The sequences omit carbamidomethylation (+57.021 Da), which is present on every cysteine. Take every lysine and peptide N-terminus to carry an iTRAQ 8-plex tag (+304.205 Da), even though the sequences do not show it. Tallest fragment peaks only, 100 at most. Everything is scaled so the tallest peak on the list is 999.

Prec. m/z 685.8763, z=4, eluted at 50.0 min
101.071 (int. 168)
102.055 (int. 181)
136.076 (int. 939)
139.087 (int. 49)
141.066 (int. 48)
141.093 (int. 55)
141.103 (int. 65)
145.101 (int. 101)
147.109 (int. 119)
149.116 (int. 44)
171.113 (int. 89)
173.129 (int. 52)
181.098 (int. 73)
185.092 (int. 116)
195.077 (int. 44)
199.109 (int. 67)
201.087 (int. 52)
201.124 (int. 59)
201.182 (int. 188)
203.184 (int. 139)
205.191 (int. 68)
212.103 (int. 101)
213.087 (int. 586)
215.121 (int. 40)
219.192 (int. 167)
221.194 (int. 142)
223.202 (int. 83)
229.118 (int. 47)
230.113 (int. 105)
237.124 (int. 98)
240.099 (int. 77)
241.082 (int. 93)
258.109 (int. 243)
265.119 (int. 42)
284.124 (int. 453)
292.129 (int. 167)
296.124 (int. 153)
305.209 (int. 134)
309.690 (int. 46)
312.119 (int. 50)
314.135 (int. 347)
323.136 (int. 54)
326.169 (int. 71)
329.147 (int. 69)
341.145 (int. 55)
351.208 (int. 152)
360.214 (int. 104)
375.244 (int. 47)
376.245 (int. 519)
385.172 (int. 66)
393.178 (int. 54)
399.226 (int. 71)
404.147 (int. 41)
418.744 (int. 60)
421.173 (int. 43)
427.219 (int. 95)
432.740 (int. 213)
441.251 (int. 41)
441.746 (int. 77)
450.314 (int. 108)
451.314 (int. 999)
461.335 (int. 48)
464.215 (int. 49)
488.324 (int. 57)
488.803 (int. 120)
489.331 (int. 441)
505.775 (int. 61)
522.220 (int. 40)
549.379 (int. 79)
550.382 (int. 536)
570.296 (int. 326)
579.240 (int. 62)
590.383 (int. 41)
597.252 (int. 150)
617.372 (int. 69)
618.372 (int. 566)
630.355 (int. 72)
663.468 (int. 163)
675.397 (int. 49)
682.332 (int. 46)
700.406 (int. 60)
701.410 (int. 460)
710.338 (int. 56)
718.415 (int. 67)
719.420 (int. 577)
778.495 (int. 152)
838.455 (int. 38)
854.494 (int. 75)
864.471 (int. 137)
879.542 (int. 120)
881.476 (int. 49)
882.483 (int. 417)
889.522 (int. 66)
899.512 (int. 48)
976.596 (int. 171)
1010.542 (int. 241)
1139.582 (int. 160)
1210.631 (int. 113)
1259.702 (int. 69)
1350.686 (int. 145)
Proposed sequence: AIETYQEAASLPDAPTDLVK - 0.99
Elemental formula: C108[13C]14H198N28[15N]2O40 | Error: -1.1 ppm | Explained intensity: 73% | Bond coverage: 15 of 19 | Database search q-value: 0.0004 | Species: Capra hircus
Peak annotations:
ion	m/z
y1	451.314
Y immonium	136.076
internal-PD	213.087
b4	719.420
b3	618.372
y2	550.382
b1	376.245
b4-H2O	701.410
internal-PDA	284.124
b2	489.331
b5	882.483
internal-PTD	314.135
internal-QE	258.109
b6	1010.542
E immonium	102.055
y6	976.596
Q immonium	101.071
internal-YQ	292.129
y3	663.468
b7	1139.582
internal-PTD-H2O	296.124
y4	778.495
internal-PDAPTD	597.252
b10-H2O	1350.686
b5-H2O	864.471
tag ion	305.209
y6 2+	488.803
y5	879.542
internal-PD-CO	185.092
b8	1210.631
internal-AAS	230.113
internal-AAS-H2O	212.103
internal-PTDL	427.219
internal-PT-CO	171.113
internal-QE-H2O	240.099
a5	854.494
internal-PT-H2O	181.098
y9 2+	630.355
internal-LPD	326.169
y9	1259.702
internal-PT	199.109
internal-DAPT	385.172
internal-SL	201.124
internal-TYQ	393.178
internal-SL-CO	173.129
internal-EA	201.087
a2	461.335
internal-DL	229.118
a3	590.383
internal-ETYQ	522.220

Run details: Species: Capra hircus. Conditions of this sample: strain: Anhui white goat; material: ovary; itraq mix: prepubertal and pubertal ovaries. Protease: trypsin. Spectrometer: Q Exactive HF.